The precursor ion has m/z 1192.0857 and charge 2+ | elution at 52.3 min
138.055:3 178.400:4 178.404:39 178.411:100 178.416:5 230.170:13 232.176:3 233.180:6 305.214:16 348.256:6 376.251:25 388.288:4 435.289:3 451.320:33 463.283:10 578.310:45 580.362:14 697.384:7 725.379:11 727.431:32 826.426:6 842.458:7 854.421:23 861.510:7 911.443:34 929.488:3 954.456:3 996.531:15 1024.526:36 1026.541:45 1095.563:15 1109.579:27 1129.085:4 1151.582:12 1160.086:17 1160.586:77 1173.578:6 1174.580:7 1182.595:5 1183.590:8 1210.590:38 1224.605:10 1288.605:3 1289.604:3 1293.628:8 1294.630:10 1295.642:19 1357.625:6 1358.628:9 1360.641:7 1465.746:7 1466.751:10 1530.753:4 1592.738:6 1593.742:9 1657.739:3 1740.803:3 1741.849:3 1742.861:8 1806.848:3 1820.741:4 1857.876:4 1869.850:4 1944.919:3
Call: [+304.2071]-ASDFEGIADM[+15.9949]PSDFEK[+304.2071]
Certainty: 0.99
Theoretical neutral mass: 2382.1546 Da; Mass error: +0.9 ppm; Explained intensity: 64%; Cleavages seen: 15 of 15; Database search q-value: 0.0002; Source protein: 5'-3' exoribonuclease 2 (XRN2, Q9H0D6); Location: 572-587; Species: Homo sapiens; Neutral mass: 2382.157 Da
Peak labels:
| m/z | ion |
|---|---|
| 305.214 | whole tag |
| 348.256 | a1 |
| 376.251 | b1 |
| 435.289 | a2 |
| 451.320 | y1 |
| 463.283 | b2 |
| 578.310 | b3 |
| 580.362 | y2 |
| 697.384 | a4 |
| 725.379 | b4 |
| 727.431 | y3 |
| 826.426 | a5 |
| 842.458 | y4 |
| 854.421 | b5 |
| 911.443 | b6 |
| 929.488 | y5 |
| 996.531 | a7 |
| 1024.526 | b7 |
| 1026.541 | y6 |
| 1095.563 | b8 |
| 1109.579 | y7-CH4SO |
| 1160.086 | precursor-CH4SO++ |
| 1173.578 | y7 |
| 1174.580 | y7 13C |
| 1182.595 | a9 |
| 1210.590 | b9 |
| 1224.605 | y8-CH4SO |
| 1288.605 | y8 |
| 1289.604 | y8 13C |
| 1293.628 | b10-CH4SO |
| 1294.630 | b10-CH4SO 13C |
| 1295.642 | y9-CH4SO |
| 1357.625 | b10 |
| 1358.628 | b10 13C |
| 1465.746 | y11-CH4SO |
| 1466.751 | y11-CH4SO 13C |
| 1592.738 | b13-CH4SO |
| 1593.742 | b13-CH4SO 13C |
| 1741.849 | y13-CH4SO |

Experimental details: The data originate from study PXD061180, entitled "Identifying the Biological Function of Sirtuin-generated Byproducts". The sample is from Homo sapiens. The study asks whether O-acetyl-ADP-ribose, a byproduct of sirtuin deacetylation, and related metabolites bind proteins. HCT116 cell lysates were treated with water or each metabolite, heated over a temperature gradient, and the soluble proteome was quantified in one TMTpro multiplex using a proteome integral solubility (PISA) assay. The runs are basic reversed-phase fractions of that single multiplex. Experimental condition: strain: HCT116; material: cell lysate; extract: soluble fraction after 48-58 °C heat gradient; multiplexed treatments: water control, O-acetyl-ADP-ribose, ADP-ribose, nicotinamide, NAD, AMP (1 mM each). The enzyme used for digestion was trypsin. Fragmentation: HCD; instrument: Orbitrap Fusion Lumos.